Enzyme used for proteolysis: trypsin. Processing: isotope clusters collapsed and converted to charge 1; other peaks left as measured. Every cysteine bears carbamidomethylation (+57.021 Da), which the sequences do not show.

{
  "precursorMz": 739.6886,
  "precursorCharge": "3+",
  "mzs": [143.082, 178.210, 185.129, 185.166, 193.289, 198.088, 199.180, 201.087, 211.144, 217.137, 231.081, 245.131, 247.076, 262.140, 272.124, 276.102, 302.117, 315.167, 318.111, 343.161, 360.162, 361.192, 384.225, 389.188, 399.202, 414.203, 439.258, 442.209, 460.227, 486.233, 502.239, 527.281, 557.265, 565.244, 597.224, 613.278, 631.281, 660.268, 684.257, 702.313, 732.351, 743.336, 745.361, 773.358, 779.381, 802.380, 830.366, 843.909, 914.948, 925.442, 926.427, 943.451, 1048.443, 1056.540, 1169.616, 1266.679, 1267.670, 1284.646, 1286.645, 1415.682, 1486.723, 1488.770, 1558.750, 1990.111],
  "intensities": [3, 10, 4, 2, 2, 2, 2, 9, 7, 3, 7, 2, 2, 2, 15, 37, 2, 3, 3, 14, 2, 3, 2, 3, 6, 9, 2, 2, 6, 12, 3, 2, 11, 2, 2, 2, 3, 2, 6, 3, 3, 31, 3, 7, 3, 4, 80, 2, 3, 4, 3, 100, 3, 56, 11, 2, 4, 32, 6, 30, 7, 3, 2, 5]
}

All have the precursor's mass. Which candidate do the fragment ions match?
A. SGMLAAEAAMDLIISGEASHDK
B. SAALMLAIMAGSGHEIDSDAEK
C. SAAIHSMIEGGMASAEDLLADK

A. Matched b and y ions per candidate: 20 for A, 1 for B and 1 for C.

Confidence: 0.99
Assigned peaks: AA internal (143.08), LA internal (185.13), AE internal (201.09), ML-28 internal (217.14), ML internal (245.13), MD internal (247.08), y(2) (262.14), AAE internal (272.12), b(3) (276.10), AMD internal (318.11), AAEA internal (343.16), MDL internal (360.16), a(4) (361.19), b(4) (389.19), y(3) (399.20), b(5)-18 (442.21), b(5) (460.23), y(4) (486.23), y(5) (557.27), y(7) (743.34), y(15)^2 (779.38), b(9) (802.38), y(8) (830.37), y(16)^2 (843.91), y(18)^2 (914.95), y(9)-18 (925.44), y(9)-17 (926.43), y(9) (943.45), b(11) (1048.44), y(10) (1056.54), y(11) (1169.62), y(12) (1284.65), y(13) (1415.68), y(14) (1486.72)